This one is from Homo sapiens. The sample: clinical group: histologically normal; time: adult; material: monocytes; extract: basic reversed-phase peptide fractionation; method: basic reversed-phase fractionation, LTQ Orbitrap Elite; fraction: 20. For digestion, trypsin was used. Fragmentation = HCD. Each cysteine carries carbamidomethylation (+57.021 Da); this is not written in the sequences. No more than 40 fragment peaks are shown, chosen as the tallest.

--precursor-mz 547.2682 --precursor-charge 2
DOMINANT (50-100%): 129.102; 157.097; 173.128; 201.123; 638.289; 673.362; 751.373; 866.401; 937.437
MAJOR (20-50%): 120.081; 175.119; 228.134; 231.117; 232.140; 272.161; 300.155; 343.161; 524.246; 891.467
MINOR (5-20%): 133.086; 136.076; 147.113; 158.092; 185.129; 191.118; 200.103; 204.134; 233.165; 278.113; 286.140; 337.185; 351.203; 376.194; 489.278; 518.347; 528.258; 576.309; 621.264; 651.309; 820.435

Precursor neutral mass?
That works out to 1092.522 Da: (m/z − 1.00728) × 2.

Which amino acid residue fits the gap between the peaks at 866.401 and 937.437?
A difference of 71.036 is observed; it matches alanine (A), residue mass 71.037.

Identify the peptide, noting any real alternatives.
1. (carb)-LADINYEGR (99%)

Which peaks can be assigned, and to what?
129.102 is a1; 136.076 is Imm-Y; 157.097 is b1; 158.092 is y1-NH3; 175.119 is y1; 228.134 is b2; 232.140 is y2; 278.113 is internal-NY; 300.155 is internal-ADI; 343.161 is b3; 376.194 is y6++; 524.246 is y4; 621.264 is y5-NH3; 638.289 is y5; 751.373 is y6; 866.401 is y7; 937.437 is y8